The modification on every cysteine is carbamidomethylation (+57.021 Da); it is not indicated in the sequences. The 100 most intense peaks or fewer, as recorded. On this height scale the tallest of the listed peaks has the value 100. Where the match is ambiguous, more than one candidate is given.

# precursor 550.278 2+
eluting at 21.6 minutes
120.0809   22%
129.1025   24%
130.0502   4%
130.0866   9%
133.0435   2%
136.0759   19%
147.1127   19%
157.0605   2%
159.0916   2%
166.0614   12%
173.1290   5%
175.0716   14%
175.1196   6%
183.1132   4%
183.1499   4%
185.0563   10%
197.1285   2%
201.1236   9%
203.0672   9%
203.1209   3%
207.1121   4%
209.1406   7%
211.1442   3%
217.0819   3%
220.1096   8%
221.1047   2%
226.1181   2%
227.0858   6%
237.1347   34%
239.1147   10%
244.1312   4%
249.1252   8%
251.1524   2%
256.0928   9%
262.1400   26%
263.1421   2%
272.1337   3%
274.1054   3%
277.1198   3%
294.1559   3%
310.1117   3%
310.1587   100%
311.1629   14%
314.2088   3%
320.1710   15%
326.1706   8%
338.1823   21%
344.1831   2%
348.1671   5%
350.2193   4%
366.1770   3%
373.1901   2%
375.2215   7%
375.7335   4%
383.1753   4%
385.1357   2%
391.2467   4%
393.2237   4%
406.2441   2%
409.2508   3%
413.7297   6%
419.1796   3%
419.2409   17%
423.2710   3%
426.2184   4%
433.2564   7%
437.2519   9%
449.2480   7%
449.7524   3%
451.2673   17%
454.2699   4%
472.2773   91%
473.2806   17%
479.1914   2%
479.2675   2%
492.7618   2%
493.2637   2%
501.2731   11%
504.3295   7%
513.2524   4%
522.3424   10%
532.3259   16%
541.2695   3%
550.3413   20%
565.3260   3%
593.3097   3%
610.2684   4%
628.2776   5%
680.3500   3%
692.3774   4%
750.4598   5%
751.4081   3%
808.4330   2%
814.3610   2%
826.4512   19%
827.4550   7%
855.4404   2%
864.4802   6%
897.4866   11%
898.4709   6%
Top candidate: DSAK[+226.0776]PLDK [very likely]
Molecular formula: C47H78N12O16S
Intensity explained: 38%
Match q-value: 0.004
Observed mass: 1098.541 Da
Order not shown by the fragments: none
Explained peaks: 129.1025 (y1-H2O); 130.0866 (y1-NH3); 147.1127 (y1); 175.0716 (a2); 185.0563 (b2-H2O); 203.0672 (b2); 244.1312 (y2-H2O); 256.0928 (b3-H2O); 262.1400 (y2); 263.1421 (y2 iso1); 274.1054 (b3); 326.1706 (int. PLD); 375.2215 (y3); 413.7297 (y5++); 449.2480 (y6++); 449.7524 (y6++ iso1); 454.2699 (y4-H2O); 472.2773 (y4); 473.2806 (y4 iso1); 492.7618 (y7++); 493.2637 (y7++ iso1); 513.2524 (int. SAK[+226.0776]); 541.2695 (precursor-H2O++); 610.2684 (b4-H2O); 628.2776 (b4); 680.3500 (int. K[+226.0776]PLD); 808.4330 (y5-H2O); 826.4512 (y5); 827.4550 (y5 iso1); 897.4866 (y6)

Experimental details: Experimental condition: organism: Plasmodium falciparum; strain: NF54; extract: streptavidin pull-down of biotinylated proteins; method: nanoLC-MS/MS Orbitrap Exploris 480 DDA positive mode. Peptides were produced with trypsin as the protease. Fragmentation by HCD.